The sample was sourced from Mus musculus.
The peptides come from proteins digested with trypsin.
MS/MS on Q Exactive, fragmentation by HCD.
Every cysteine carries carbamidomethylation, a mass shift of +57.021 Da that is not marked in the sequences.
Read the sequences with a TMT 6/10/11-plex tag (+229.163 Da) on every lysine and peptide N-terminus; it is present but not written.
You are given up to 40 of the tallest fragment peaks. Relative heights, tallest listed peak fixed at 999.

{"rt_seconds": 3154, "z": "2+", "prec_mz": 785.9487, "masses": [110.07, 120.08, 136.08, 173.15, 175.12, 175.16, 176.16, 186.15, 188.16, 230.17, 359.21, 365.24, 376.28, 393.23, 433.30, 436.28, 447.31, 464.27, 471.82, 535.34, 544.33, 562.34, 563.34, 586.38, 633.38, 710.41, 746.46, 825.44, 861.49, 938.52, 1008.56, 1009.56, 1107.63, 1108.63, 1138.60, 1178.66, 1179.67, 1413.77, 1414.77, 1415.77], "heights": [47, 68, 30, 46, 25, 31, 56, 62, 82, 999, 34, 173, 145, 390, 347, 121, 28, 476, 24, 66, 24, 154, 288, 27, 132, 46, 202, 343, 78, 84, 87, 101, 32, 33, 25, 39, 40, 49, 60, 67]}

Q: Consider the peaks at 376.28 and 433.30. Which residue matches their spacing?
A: With a residue mass of 57.02, glycine (G) matches the gap of 57.02.

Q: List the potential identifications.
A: YAVFDLAEGK [almost certain]

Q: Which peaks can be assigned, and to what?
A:
376.28: y1
433.30: y2
562.34: y3
633.38: y4
746.46: y5
861.49: y6
1008.56: y7
1107.63: y8
1178.66: y9
393.23: b1
464.27: b2
563.34: b3
710.41: b4
825.44: b5
938.52: b6
1009.56: b7
1138.60: b8
544.33: y3-H2O
365.24: a1
436.28: a2
535.34: a3
120.08: imm. F
136.08: imm. Y
230.17: tag ion
1108.63: y8 13C
1179.67: y9 13C